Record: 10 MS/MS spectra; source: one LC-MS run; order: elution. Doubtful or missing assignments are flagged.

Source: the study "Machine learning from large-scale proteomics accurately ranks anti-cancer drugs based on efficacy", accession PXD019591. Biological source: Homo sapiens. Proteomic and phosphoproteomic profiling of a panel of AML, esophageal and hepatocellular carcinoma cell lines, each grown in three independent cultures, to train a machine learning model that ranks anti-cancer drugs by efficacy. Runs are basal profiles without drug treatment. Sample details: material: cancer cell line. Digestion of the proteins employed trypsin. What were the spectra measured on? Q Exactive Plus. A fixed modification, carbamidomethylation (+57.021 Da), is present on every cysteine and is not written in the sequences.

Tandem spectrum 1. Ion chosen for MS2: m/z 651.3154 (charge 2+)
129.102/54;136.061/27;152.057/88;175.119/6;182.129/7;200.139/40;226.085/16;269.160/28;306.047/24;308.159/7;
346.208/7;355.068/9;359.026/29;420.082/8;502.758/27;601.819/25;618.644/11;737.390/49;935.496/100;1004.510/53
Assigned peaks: 175.12 (y1), 182.13 (b2-H2O), 200.14 (b2), 269.16 (b3-H3PO4), 502.76 (y10-H3PO4++), 737.39 (y7), 935.50 (y9), 1004.51 (y10-H3PO4)
Matches: {"AKS(+79.97)PTPSPSPPR": "90%"}

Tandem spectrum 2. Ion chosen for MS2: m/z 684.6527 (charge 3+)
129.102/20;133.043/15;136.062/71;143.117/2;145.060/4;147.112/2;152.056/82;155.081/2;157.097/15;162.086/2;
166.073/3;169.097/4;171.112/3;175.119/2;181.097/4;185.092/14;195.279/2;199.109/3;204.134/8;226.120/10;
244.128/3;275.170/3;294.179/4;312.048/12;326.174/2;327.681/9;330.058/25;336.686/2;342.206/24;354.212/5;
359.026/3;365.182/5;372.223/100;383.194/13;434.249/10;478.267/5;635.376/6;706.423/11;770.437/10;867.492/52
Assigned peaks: 129.10 (y1-H2O), 133.04 (imm(C(cam))), 147.11 (y1), 204.13 (y2), 226.12 (int(PAG)), 275.17 (y3), 342.21 (y7++), 354.21 (y4-H2O), 372.22 (y4), 383.19 (int(PSPT)), 434.25 (y9++), 770.44 (y8), 867.49 (y9)
Matches: {"KVSSSS(+79.97)PQSGCPSPTIPAGK": "45%", "KVSSS(+79.97)SPQSGCPSPTIPAGK": "15%", "KVSSSSPQS(+79.97)GCPSPTIPAGK": "15%", "KVSS(+79.97)SSPQSGCPSPTIPAGK": "5%"}
The fragments leave the site open.

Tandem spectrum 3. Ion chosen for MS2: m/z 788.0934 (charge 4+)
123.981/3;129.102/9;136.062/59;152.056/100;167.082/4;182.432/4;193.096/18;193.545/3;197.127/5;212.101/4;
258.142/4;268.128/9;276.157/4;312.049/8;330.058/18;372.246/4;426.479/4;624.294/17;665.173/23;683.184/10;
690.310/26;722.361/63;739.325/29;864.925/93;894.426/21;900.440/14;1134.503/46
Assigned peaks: 129.10 (y1-H2O), 197.13 (int(PV)), 212.10 (int(GPG)), 258.14 (y2-H2O), 276.16 (y2), 624.29 (y12++), 665.17 (b6-H2O), 683.18 (b6), 690.31 (y6), 722.36 (y14++), 864.93 (y17++), 900.44 (y18++), 1134.50 (y11)
Matches: {"SHM(+15.99)S(+79.97)GSPGPGGSNTAPSTPVIGGSDKPGMEEK": "35%", "SHM(+15.99)SGS(+79.97)PGPGGSNTAPSTPVIGGSDKPGMEEK": "30%", "S(+79.97)HM(+15.99)SGSPGPGGSNTAPSTPVIGGSDKPGMEEK": "25%"}
The fragments leave the site open.

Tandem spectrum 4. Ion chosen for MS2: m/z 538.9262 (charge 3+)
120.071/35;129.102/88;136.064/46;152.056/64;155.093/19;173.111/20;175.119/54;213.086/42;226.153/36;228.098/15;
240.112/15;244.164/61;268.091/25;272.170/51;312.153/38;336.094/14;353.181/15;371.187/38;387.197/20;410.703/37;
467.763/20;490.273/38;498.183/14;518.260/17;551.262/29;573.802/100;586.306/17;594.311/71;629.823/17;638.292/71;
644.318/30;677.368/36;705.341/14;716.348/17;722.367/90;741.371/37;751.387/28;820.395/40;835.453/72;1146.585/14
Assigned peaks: 175.12 (y1), 272.17 (y2), 312.15 (int(PDV)), 371.19 (b4-H3PO4), 467.76 (y8++), 573.80 (y10++), 594.31 (y5), 705.34 (y6-NH3), 722.37 (y6), 835.45 (y7), 1146.59 (y10)
Matches: {"LSTS(+79.97)PDVIQGHQPR": "55%", "LS(+79.97)TSPDVIQGHQPR": "35%", "LST(+79.97)SPDVIQGHQPR": "10%"}
The fragments leave the site open.

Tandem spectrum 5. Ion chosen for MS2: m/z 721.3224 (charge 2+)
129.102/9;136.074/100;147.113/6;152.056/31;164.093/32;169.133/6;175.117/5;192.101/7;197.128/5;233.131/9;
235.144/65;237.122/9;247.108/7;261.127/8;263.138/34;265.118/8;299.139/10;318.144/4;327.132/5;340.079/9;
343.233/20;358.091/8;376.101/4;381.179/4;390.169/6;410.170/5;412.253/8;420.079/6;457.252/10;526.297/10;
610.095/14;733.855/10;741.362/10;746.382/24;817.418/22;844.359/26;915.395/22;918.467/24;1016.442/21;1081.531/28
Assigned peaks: 129.10 (y1-H2O), 136.07 (imm(Y)), 147.11 (y1), 169.13 (int(PV-CO)), 197.13 (int(PV)), 235.14 (a2), 237.12 (int(YT-CO)), 247.11 (int(YT-H2O)), 263.14 (b2), 265.12 (int(YT)), 299.14 (int(YY-CO)), 327.13 (int(YY)), 343.23 (y3), 412.25 (y4-H3PO4), 526.30 (y5-H3PO4), 746.38 (y7-H3PO4), 817.42 (y8-H3PO4), 844.36 (y7), 915.40 (y8), 918.47 (y9-H3PO4), 1016.44 (y9), 1081.53 (y10-H3PO4)
Matches: {"VYYTAGYNS(+79.97)PVK": "99%"}

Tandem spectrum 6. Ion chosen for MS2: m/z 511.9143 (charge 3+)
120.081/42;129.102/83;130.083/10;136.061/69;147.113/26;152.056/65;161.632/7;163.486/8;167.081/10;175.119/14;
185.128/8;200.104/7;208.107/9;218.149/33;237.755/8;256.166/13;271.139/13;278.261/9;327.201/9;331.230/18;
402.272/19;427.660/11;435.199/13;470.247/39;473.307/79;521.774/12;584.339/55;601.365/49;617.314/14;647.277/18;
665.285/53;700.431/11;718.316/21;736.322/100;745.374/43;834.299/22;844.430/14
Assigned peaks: 129.10 (y1-H2O), 147.11 (y1), 185.13 (int(AL)), 200.10 (int(QA)), 218.15 (y2), 256.17 (int(AAL)), 271.14 (int(QAA)), 327.20 (int(AALA)), 331.23 (y3), 402.27 (y4), 435.20 (b4-H3PO4), 473.31 (y5), 584.34 (y6-NH3), 601.37 (y6), 665.29 (b6-H3PO4), 700.43 (y7), 736.32 (b7-H3PO4), 834.30 (b7)
Matches: {"S(+79.97)DIHTEAVQAALAK": "85%", "SDIHT(+79.97)EAVQAALAK": "15%"}
The fragments leave the site open.

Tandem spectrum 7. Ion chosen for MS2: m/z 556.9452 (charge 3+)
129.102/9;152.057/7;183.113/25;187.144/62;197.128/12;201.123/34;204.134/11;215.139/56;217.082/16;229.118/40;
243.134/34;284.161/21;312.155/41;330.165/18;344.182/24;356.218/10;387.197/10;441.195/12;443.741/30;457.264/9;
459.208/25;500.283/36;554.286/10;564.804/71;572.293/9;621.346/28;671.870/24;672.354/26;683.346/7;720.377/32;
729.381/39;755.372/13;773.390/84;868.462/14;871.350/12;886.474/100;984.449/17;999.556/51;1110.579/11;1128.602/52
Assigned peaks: 129.10 (y1-H2O), 187.14 (int(TI-CO)), 197.13 (int(TI-H2O)), 201.12 (a2), 204.13 (y2), 215.14 (int(TI)), 217.08 (int(DT)), 229.12 (b2), 243.13 (int(IE)), 312.16 (b3-H2O), 330.17 (b3), 344.18 (int(TIE)), 356.22 (int(IEI)), 387.20 (y7-H3PO4++), 443.74 (y8-H3PO4++), 457.26 (int(TIEI)), 459.21 (int(DTIE)), 500.28 (y9-H3PO4++), 554.29 (b5-H2O), 564.80 (y10-H3PO4++), 572.29 (b5), 621.35 (y11-H3PO4++), 671.87 (y12-H3PO4++), 729.38 (y13-H3PO4++), 773.39 (y7-H3PO4), 886.47 (y8-H3PO4), 984.45 (y8), 999.56 (y9-H3PO4), 1128.60 (y10-H3PO4)
Matches: {"IDTIEIITDRQS(+79.97)GK": "95%"}

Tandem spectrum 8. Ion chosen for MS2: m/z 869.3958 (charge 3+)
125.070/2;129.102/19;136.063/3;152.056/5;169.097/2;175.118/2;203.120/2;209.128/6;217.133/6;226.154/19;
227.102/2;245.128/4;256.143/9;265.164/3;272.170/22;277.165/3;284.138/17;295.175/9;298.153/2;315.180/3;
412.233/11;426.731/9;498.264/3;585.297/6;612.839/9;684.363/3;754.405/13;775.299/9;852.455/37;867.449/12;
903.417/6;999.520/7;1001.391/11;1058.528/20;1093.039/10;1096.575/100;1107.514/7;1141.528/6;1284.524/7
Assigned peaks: 169.10 (int(PA)), 175.12 (y1), 209.13 (b2-NH3), 217.13 (int(PF-CO)), 226.15 (b2), 227.10 (int(PE)), 245.13 (int(PF)), 256.14 (int(PW-CO)), 272.17 (y2), 284.14 (int(PW)), 295.18 (b3-H3PO4), 315.18 (int(WK)), 412.23 (int(PWK)), 426.73 (y8++), 498.26 (y4), 585.30 (y5), 612.84 (y11++), 684.36 (y6), 754.41 (y13++), 775.30 (b7-H3PO4), 852.46 (y8), 867.45 (y15++), 999.52 (y9), 1001.39 (b9-H3PO4), 1058.53 (y19-H3PO4++), 1096.58 (y10), 1107.51 (y19++), 1284.52 (b11-H3PO4)
Matches: {"KPS(+79.97)PSES(+79.97)PEPWKPFPAVSPEPR": "80%", "KPS(+79.97)PS(+79.97)ESPEPWKPFPAVSPEPR": "20%"}
The fragments leave the site open.

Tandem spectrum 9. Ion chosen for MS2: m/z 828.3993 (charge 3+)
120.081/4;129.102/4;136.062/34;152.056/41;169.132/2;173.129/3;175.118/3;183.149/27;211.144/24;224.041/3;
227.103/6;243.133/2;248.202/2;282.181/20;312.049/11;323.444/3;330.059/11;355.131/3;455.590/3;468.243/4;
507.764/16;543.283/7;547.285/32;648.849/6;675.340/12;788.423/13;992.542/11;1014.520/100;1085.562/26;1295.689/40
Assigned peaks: 175.12 (y1), 183.15 (int(PI-CO)), 211.14 (int(PI)), 227.10 (int(PE)), 243.13 (int(EL)), 282.18 (int(PIA)), 468.24 (int(PELQ)), 507.76 (y9++), 543.28 (y10++), 547.29 (y5), 675.34 (y6), 788.42 (y7), 1014.52 (y9), 1085.56 (y10), 1295.69 (y12)
Matches: {"SSVKT(+79.97)PES(+79.97)IVPIAPELQPSTSR": "30%", "SS(+79.97)VKT(+79.97)PESIVPIAPELQPSTSR": "15%", "SS(+79.97)VKTPES(+79.97)IVPIAPELQPSTSR": "15%", "S(+79.97)SVKT(+79.97)PESIVPIAPELQPSTSR": "15%"}
The fragments leave the site open.

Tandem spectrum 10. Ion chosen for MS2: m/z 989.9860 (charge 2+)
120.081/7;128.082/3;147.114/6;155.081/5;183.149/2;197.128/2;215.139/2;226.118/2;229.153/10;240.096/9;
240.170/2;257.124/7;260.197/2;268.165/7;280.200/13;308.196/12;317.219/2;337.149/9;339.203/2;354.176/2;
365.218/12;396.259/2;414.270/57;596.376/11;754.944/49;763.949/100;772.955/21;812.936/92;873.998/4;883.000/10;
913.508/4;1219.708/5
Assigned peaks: 147.11 (y1), 155.08 (int(GP)), 226.12 (int(QP)), 240.10 (b2-NH3), 257.12 (b2), 260.20 (y2), 268.17 (int(PLG)), 308.20 (int(PPL)), 317.22 (y3), 337.15 (b3-NH3), 354.18 (b3), 365.22 (int(PPLG)), 396.26 (y4-H2O), 414.27 (y4), 596.38 (y6-H3PO4), 812.94 (y16-H3PO4++)
Matches: {"QQPPLGPSSS(+79.97)LLS(+79.97)LPGLK": "30%", "QQPPLGPSS(+79.97)SLLS(+79.97)LPGLK": "30%", "QQPPLGPS(+79.97)SSLLS(+79.97)LPGLK": "20%"}
The fragments leave the site open.